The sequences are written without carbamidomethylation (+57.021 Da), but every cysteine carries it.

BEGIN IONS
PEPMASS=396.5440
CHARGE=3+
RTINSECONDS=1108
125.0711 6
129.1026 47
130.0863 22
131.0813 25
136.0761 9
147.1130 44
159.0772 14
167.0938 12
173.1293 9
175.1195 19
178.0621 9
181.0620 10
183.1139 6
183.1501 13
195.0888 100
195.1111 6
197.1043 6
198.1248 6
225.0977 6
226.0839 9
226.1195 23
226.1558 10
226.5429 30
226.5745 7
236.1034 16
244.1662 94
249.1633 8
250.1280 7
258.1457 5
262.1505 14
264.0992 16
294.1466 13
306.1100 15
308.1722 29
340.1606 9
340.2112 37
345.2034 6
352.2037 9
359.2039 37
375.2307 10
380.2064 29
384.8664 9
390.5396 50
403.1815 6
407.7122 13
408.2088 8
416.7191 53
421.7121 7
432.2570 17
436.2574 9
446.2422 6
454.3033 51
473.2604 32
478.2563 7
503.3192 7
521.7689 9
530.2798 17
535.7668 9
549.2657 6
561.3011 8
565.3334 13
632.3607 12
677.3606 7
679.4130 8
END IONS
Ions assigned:
y1+	175.12
b2-H2O+	225.10
b2-NH3+	226.08
internal GLS	258.15
y2+	262.15
y6++	359.20
y3+	375.23
prec-H2O+++	390.54
y7-H2O++	407.71
y7-NH3++	408.21
y7++	416.72
y4+	432.26
y8++	473.26
y9-NH3++	521.77
y9++	530.28
y5+	561.30
Sequence: QNIDREGLSR
Certainty: confident
Modifications: none
Formula: C47H82N18O18
Monoisotopic mass: 1186.6054 Da
Error: +4.0 ppm
Explained intensity: 26%
Bond coverage: 9 of 9
From protein: Methyl-accepting transducer domain-containing protein (Ferpe_1331, H9UD15)
Location: 300-309
Neutral mass: 1186.610 Da

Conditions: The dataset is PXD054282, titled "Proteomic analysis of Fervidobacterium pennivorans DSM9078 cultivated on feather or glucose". Sample source (organism): Fervidobacterium pennivorans DSM 9078. The sample: strain: DSM 9078; genome: CP003260. The peptides come from proteins digested with trypsin. The measurements were made on Orbitrap Exploris 480.